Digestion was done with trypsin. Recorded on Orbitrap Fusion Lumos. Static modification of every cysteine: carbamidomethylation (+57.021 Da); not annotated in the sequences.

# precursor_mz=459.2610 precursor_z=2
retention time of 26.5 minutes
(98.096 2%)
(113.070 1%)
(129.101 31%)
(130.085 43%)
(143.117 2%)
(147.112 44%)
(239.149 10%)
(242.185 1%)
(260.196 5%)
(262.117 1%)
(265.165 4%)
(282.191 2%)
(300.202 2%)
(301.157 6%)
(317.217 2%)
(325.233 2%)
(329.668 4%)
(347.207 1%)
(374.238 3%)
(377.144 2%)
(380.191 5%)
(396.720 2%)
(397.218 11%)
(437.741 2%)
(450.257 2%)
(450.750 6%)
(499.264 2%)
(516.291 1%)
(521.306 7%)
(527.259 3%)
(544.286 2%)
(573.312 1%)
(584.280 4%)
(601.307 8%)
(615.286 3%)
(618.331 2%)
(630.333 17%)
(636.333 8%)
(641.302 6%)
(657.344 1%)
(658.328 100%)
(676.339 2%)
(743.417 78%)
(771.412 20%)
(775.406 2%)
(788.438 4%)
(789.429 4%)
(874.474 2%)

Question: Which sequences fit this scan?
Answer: (+26)-VRDFGGIK
Assignment confidence: 0.90

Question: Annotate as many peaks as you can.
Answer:
98.096 → a1
129.101 → y1-H2O
130.085 → y1-NH3
147.112 → y1
242.185 → y2-H2O
260.196 → y2
262.117 → int FGG
265.165 → b2-NH3
282.191 → b2
301.157 → b5²⁺
317.217 → y3
329.668 → b6²⁺
374.238 → y4
377.144 → int DFGG
380.191 → b3-NH3
396.720 → y7²⁺
397.218 → b3
450.257 → prec-H2O²⁺
450.750 → prec-NH3²⁺
516.291 → a4
521.306 → y5
527.259 → b4-NH3
544.286 → b4
573.312 → a5
584.280 → b5-NH3
601.307 → b5
630.333 → a6
636.333 → y6
641.302 → b6-NH3
658.328 → b6
743.417 → a7
771.412 → b7
775.406 → y7-NH3

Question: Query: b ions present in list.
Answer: b2, b3, b4, b5, b6 and b7.

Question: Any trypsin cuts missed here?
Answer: It contains 1, located after R2.

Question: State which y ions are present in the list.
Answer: y1, y2, y3, y4, y5, y6 and y7.

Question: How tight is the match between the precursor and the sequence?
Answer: The expected m/z is 459.2638, making the error -6.1 ppm.